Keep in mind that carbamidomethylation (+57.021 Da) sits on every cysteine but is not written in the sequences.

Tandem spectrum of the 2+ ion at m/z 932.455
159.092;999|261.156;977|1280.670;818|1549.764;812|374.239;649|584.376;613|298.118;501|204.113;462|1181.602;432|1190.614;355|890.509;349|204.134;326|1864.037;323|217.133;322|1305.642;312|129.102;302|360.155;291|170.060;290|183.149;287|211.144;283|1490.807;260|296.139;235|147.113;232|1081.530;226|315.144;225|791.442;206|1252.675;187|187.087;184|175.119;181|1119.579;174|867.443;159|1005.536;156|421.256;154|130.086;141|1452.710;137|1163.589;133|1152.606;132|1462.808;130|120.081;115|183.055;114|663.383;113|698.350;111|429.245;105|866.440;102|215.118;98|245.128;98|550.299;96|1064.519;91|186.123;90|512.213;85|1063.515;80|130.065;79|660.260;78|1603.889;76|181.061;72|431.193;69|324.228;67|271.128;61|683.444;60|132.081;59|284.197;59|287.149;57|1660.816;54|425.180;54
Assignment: WQPFDANDVQLEFVR
Assignment confidence: 99%
PTMs: none
Formula: C86H122N22O25
Calculated monoisotopic mass: 1862.8951 Da
Peak assignments: 120.08 imm F, 159.09 imm W, 175.12 y1, 287.15 a2, 298.12 b2-NH3, 315.14 b2, 360.16 int(PFD), 421.26 y3, 431.19 int(PFDA), 550.30 y4, 660.26 int(PFDAND), 663.38 y5, 791.44 y6, 890.51 y7, 1005.54 y8, 1119.58 y9, 1190.61 y10, 1305.64 y11, 1452.71 y12, 1549.76 y13

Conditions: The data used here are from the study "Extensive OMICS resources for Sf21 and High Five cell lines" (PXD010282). Organisms in this study: Spodoptera frugiperda and Trichoplusia ni. Experimental condition: strain: Sf21; material: cells; extract: tryptic peptides, high pH reversed-phase prefractionated; method: MaxQuant Andromeda peak list, HCD FTMS. Digest: trypsin. Fragment peaks have been charge-reduced to 1+ wherever their charge could be determined.